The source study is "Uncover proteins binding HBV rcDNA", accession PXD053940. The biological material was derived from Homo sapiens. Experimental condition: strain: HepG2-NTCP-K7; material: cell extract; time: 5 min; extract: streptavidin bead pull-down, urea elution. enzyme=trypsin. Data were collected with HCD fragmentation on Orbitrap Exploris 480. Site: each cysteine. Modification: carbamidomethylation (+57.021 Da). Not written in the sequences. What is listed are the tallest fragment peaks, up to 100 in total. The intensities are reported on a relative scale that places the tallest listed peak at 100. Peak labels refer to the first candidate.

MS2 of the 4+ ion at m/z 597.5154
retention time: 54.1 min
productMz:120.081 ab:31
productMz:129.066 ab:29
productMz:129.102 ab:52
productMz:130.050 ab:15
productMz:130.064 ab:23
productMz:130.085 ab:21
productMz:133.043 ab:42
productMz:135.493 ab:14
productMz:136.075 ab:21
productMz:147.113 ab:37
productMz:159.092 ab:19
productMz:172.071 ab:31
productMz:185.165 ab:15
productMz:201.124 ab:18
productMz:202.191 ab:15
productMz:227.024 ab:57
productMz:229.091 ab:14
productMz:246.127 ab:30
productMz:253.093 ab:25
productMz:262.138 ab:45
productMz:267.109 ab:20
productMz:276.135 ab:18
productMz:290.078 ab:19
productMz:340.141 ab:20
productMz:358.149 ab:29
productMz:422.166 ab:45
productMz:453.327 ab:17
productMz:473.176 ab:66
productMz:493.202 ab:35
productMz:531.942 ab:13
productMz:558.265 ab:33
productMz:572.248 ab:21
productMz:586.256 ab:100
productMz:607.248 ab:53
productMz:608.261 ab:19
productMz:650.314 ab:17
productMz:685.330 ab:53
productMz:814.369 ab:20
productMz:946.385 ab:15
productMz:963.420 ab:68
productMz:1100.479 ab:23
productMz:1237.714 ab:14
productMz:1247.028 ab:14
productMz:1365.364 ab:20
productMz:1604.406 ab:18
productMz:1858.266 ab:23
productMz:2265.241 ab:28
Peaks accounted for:
  586.256 b(5)
  963.420 y(9)
  473.176 b(4)
  607.248 y(5)
  685.330 b(6)
  129.102 y(1)-H2O
  262.138 y(2)
  422.166 y(3)
  133.043 imm. C(cam)
  147.113 y(1)
  493.202 y(4)
  558.265 a(5)
  129.066 int. GA
  358.149 b(3)
  253.093 int. HD
  1100.479 y(10)
  130.085 y(1)-NH3
  136.075 imm. Y
  814.369 b(7)
  267.109 int. EH
  340.141 b(3)-H2O
  290.078 int. EC
  946.385 y(9)-NH3
Assignment: GYHDIVECLAEHGADLNACDK
Est. probability: 0.99
Close rivals: none
PTMs: only the fixed ones
Elemental formula: C99H151N29O36S2
Calculated monoisotopic mass: 2386.0318 Da
Bonds covered: 12 of 20
Organism: Homo sapiens
Residues whose order the peaks leave open: G1-H3, C8-E11, G13-L16